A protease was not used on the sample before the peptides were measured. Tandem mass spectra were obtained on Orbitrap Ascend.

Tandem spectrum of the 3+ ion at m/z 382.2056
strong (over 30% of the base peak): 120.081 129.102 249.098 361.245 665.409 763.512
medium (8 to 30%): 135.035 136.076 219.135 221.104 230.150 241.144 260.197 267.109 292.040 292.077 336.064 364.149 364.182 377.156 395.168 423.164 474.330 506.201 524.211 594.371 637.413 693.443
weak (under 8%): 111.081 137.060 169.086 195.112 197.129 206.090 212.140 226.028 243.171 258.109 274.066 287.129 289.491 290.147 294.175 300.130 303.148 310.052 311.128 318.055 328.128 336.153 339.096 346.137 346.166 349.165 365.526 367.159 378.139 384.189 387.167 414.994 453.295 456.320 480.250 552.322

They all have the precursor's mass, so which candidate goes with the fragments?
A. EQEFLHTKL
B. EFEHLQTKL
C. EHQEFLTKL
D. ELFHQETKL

C
In terms of matched b and y ions, the counts are 3 for A, 2 for B, 6 for C and 2 for D.

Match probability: 0.99
Peaks accounted for:
120.081	F immonium
243.171	y2-NH3
249.098	b2-H2O
260.197	y2
267.109	b2
361.245	y3
377.156	b3-H2O
378.139	b3-NH3
395.168	b3
456.320	y4-H2O
474.330	y4
506.201	b4-H2O
524.211	b4